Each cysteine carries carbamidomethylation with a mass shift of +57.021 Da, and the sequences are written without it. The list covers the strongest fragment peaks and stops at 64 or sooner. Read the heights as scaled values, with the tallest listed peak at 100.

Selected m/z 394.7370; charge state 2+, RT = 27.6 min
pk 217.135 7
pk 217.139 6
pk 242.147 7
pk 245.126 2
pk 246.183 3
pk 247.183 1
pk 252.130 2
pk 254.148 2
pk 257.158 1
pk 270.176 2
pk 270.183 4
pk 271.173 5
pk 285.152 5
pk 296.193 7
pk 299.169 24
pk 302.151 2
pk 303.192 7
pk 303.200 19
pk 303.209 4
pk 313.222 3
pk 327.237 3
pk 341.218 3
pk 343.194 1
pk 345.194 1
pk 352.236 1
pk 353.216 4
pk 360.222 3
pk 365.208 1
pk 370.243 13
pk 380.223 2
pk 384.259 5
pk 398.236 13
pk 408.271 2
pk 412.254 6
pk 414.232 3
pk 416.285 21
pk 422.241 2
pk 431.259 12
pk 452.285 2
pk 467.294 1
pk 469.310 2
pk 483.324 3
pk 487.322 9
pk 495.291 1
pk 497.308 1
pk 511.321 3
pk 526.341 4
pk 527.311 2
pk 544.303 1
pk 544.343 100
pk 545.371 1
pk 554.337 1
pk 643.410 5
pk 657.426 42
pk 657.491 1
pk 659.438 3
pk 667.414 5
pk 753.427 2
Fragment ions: y2 = 246.18; y3 = 303.20; y4 = 416.29; y5 = 487.32; y6 = 544.34; y7 = 657.43; b3 = 302.15; y6-NH3 = 527.31; LGA internal = 242.15; GAIG internal = 299.17; AIGV internal = 341.22
Candidate sequences:
1. MLGAIGVK: almost certain, 99%
Modified residues: none; Monoisotopic mass: 787.4626 Da; Precursor mass error: -4.0 ppm; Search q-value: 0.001; Precursor neutral mass: 787.459 Da; Order not fixed by the main ion series: V7-K8

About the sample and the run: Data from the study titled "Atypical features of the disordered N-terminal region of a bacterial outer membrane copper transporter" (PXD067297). The specimen is from Caulobacter vibrioides NA1000. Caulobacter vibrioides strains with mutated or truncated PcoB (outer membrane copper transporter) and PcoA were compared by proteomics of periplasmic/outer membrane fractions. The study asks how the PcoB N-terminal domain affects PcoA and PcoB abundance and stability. Conditions of this sample: strain: NA1000; medium: PYE. The proteins had been digested by trypsin. Mass spectrometer used: timsTOF Pro.